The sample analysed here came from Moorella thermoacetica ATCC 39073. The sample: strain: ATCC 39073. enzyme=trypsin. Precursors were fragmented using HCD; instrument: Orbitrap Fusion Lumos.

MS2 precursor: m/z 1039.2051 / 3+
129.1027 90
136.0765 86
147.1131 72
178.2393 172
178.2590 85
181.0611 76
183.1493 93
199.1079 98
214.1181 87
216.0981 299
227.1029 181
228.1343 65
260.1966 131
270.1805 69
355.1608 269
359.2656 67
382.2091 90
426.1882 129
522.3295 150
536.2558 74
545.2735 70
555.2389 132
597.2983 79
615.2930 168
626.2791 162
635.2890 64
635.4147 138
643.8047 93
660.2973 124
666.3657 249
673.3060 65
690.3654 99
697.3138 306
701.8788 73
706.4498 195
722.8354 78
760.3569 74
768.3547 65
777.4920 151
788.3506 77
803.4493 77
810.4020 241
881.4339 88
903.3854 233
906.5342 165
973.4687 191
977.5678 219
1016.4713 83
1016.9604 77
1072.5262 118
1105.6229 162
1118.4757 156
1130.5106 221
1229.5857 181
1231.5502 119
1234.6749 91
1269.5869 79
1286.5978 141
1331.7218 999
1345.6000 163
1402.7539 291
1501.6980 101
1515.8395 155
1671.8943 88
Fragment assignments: 129.10 [y1-H2O], 136.08 [imm(Y)], 147.11 [y1], 199.11 [int(PE-CO)], 214.12 [int(NV)], 216.10 [b2], 227.10 [int(PE)], 228.13 [int(LN)], 260.20 [y2], 270.18 [int(GVI)], 355.16 [int(PEQ)], 359.27 [y3], 382.21 [int(PLGN)], 522.33 [y4], 545.27 [int(PLGNY)], 555.24 [int(PEQAE)], 597.30 [b6], 626.28 [int(PEQAEA)], 635.41 [y5], 660.30 [int(PLGNYD)], 666.37 [y12²⁺], 701.88 [y13²⁺], 706.45 [y6], 760.36 [b7], 777.49 [y7], 906.53 [y8], 977.57 [y9], 1105.62 [y10], 1118.48 [b10], 1231.55 [b11], 1234.67 [y11], 1331.72 [y12], 1345.60 [b12], 1402.75 [y13], 1501.70 [b14], 1515.84 [y14]
Leading candidate: SQPLGNYDQDLNVGVIAPEQAEAALYVLK (99%)
Elemental formula: C139H219N35O46
Calculated mass: 3114.5873 Da
Explained intensity: 63%
Bonds covered: 21 of 28
Neutral mass: 3114.593 Da
Peptide ends: one end was not made by the enzyme